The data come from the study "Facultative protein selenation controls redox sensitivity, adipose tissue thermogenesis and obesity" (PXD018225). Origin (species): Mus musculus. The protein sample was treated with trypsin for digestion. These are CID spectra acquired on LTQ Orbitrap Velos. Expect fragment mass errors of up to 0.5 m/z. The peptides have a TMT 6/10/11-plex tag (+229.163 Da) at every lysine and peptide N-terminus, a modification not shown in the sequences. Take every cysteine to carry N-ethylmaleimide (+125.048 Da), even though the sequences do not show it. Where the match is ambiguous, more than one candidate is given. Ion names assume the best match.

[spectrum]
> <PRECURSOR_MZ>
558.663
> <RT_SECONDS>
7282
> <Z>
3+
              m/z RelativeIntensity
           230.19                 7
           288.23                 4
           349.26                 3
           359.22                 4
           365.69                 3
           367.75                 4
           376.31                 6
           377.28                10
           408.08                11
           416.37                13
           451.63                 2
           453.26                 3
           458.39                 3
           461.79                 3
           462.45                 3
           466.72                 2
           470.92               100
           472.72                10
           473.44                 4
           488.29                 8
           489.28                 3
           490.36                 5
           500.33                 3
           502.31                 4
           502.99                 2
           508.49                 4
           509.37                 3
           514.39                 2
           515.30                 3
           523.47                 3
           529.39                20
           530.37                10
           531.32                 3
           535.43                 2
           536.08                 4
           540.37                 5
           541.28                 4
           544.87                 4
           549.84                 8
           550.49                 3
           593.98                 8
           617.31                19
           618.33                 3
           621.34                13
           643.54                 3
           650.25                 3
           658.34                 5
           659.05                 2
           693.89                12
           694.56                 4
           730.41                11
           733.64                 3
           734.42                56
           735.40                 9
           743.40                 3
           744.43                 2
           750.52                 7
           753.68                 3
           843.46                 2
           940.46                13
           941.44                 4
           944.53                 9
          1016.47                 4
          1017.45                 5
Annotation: 288.23: y2 +LR, 359.22: y3 +A, 488.29: y4 +E, 617.31: y5 +E, 730.41: y6 +L, 365.69: y6(2+), 843.46: y7 +L, 940.46: y8 +P, 470.92: y8(2+), 458.39: b2 +VE, 621.34: b3 +Y, 734.42: b4 +I, 416.37: b5(2+) +P, 944.53: b6 +L, 472.72: b6(2+), 529.39: b7(2+) +L, 658.34: b9(2+) +EE, 693.89: b10(2+) +A, 750.52: b11(2+) +L, 489.28: y4+i, 618.33: y5+i, 735.40: b4+i, 941.44: y8+i
ID: VEYIPLLEEALR (very high)
Molecular formula: C75[13C]4H129N16[15N]O22; Calculated monoisotopic mass: 1672.9603 Da; Explained intensity: 66%; Bonds covered: 10 of 11; Species: Mus musculus